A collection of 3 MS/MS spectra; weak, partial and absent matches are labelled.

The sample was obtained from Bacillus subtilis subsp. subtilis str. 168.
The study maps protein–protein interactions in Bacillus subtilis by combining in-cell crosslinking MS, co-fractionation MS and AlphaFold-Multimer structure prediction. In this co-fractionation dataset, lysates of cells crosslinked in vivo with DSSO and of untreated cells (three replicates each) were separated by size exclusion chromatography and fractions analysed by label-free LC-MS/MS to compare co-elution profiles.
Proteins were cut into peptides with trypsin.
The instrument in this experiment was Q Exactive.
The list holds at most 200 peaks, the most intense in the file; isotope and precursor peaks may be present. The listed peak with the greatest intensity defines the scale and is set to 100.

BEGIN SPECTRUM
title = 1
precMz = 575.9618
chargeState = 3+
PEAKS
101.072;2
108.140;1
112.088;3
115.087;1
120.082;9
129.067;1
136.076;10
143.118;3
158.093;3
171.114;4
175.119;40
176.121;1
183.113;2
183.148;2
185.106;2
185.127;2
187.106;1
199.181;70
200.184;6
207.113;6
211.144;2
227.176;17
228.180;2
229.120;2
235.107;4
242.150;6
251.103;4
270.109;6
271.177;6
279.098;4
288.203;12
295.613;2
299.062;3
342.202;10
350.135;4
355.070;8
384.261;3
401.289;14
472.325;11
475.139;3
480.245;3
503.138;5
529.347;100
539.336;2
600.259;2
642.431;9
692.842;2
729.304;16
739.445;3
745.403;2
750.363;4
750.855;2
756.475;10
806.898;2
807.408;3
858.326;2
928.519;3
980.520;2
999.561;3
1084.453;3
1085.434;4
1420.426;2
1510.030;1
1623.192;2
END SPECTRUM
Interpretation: LLDYAEAGDNIGALLR + a sodium ion in place of a proton (+21.982 Da) (site open)
Conf.: 90%
Protein: Elongation factor Tu (tuf, P33166)
Fragment ions:
ion	m/z
y(1)	175.119
y(2)	288.203
y(3)	401.289
y(4)	472.325
y(5)	529.347
y(6)	642.431
y(7)	756.475
y(9)	928.519
y(10)	999.561
y(13)²⁺	692.842
y(14)²⁺	750.363
y(15)²⁺	806.898
b(2)	227.176
b(3)	342.202
b(10)	1084.453
y(1)-NH3	158.093
y(2)-NH3	271.177
y(3)-NH3	384.261
y(7)-NH3	739.445
a(2)	199.181
int(AG-CO)	101.072
int(AG)	129.067
int(IG-CO)	143.118
int(IG)	171.114
int(AL)	185.127
int(YA-CO)	207.113
int(LD)	229.120
int(YA)	235.107
int(IGA)	242.150
int(DY-CO)	251.103
int(DY)	279.098
int(DYA)	350.135
imm. R-NH3	112.088
imm. Y	136.076
y(1)+i	176.121
a(2)+i	200.184
b(2)+i	228.180

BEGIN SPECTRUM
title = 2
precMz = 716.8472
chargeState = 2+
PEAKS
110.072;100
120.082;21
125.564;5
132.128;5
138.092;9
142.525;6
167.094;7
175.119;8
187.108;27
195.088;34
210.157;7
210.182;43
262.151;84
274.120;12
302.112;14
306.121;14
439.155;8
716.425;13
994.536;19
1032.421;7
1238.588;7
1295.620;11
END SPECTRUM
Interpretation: HGEN[Deamidated]FMILLDSR
Conf.: 85%
Modified residues: deamidation on N4; Protein: Small ribosomal subunit protein uS4 (rpsD, P21466)
Fragment ions:
ion	m/z
y(1)	175.119
y(2)	262.151
y(8)	994.536
y(10)	1238.588
y(11)	1295.620
b(2)	195.088
b(4)	439.155
b(3)-H2O	306.121
a(2)	167.094
imm. H	110.072
imm. F	120.082

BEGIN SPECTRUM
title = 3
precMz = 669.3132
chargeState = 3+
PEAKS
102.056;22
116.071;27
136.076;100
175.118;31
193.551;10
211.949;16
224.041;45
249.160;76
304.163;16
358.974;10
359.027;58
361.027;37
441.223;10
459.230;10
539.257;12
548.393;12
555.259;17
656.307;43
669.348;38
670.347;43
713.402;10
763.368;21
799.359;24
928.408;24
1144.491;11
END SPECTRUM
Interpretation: YISRDQVSEEE[Methyl]TNHER
Conf.: 80%
Not ruled out: YISRDQVSEE[Methyl]ETNHER, probability 10%
Protein: Elongation factor Ts (tsf, P80700)
Fragment ions (top candidate):
ion	m/z
y(1)	175.118
y(2)	304.163
y(3)	441.223
y(4)	555.259
y(5)	656.307
y(6)	799.359
y(7)	928.408
y(9)	1144.491
b(6)	763.368
a(2)	249.160
imm. Y	136.076